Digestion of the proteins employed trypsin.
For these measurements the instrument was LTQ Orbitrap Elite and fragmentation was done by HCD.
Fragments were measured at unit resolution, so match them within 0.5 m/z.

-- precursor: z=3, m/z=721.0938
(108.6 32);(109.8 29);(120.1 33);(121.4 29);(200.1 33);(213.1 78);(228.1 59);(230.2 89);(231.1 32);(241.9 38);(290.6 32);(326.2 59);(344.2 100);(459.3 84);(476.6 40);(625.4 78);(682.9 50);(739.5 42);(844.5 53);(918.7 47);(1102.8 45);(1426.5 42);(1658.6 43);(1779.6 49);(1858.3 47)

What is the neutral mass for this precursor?
2160.260 Da, the result of (m/z minus 1.00728) times 3.

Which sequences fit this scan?
[Acetyl]-STILLNLDFGQPSK[TMT6plex]K[TMT6plex]
ID confidence: 0.99

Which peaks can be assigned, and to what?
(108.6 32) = ?;(109.8 29) = ?;(120.1 33) = imm F;(121.4 29) = ?;(200.1 33) = ?;(213.1 78) = b2-H2O;(228.1 59) = ?;(230.2 89) = ?;(231.1 32) = ?;(241.9 38) = ?;(290.6 32) = ?;(326.2 59) = b3-H2O;(344.2 100) = b3;(459.3 84) = y4^2;(476.6 40) = ?;(625.4 78) = y7^2;(682.9 50) = y8^2;(739.5 42) = y9^2;(844.5 53) = ?;(918.7 47) = ?;(1102.8 45) = y6;(1426.5 42) = ?;(1658.6 43) = ?;(1779.6 49) = ?;(1858.3 47) = ?